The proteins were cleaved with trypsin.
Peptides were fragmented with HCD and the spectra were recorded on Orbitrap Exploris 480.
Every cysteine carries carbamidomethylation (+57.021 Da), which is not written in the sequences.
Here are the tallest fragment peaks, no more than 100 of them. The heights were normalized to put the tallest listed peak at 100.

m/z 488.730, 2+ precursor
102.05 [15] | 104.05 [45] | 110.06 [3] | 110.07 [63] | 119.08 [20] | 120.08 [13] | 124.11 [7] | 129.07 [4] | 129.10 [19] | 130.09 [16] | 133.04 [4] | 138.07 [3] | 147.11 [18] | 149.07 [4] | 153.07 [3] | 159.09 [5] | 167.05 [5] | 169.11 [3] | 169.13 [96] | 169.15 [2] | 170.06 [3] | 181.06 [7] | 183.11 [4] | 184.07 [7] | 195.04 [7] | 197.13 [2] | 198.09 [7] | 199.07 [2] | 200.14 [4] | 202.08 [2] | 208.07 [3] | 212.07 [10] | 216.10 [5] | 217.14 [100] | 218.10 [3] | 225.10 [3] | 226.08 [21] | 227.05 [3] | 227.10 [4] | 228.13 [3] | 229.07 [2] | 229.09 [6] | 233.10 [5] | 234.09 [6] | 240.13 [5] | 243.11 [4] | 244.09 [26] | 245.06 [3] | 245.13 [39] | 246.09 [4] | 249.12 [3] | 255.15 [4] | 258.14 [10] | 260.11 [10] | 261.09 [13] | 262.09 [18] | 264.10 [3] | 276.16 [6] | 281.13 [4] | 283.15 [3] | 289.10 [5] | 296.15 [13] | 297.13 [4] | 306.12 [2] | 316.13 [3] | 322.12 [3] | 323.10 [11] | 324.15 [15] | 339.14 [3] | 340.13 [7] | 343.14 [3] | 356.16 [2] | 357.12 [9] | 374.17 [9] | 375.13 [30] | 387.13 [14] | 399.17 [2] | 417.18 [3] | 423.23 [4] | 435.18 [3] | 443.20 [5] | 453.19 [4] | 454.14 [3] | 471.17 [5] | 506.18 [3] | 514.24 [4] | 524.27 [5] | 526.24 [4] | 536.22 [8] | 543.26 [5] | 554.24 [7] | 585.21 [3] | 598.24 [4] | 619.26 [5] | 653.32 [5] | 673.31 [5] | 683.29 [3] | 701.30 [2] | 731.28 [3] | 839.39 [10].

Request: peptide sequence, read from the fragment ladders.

Precursor: m/z 488.730; charge: 2+; neutral mass: 975.445 Da.

The y series goes from the C-terminus, and its starting value is water plus a proton (19.018):
y1 147.11: +128.09 = K
y2 276.16: +129.05 = E
y3 423.23: +147.07 = F
y4 524.27: +101.04 = T
y5 653.32: +129.05 = E
y6 839.39: +186.07 = W
From the final y ion to the whole peptide (MH+): 137.06 = H

The b ions, taken from the N-terminus, build up from a proton (1.007):
b2 324.15: +323.14 = possibly H + W (order not shown)
b3 453.19: +129.04 = E
b4 554.24: +101.05 = T
b5 701.30: +147.06 = F
Step from the final b ion to the whole peptide (MH+ - H2O): 257.14 = possibly E + K, or R + T (order not shown)

The peptide assignment is HWETFEK, for which the calculated mass is 975.445 Da.

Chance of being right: 99%
Assignments:
Imm-E 102.05
Imm-H 110.07
Imm-F 120.08
y1-18 129.10
y1-17 130.09
y1 147.11
Imm-W 159.09
y2-18 258.14
y2 276.16
a2 296.15
b2 324.15
WET-18 internal 399.17
WET internal 417.18
y3 423.23
b3-18 435.18
b3 453.19
y4 524.27
b4-18 536.22
b4 554.24
y5 653.32
a5 673.31
b5-18 683.29
b5 701.30
y6 839.39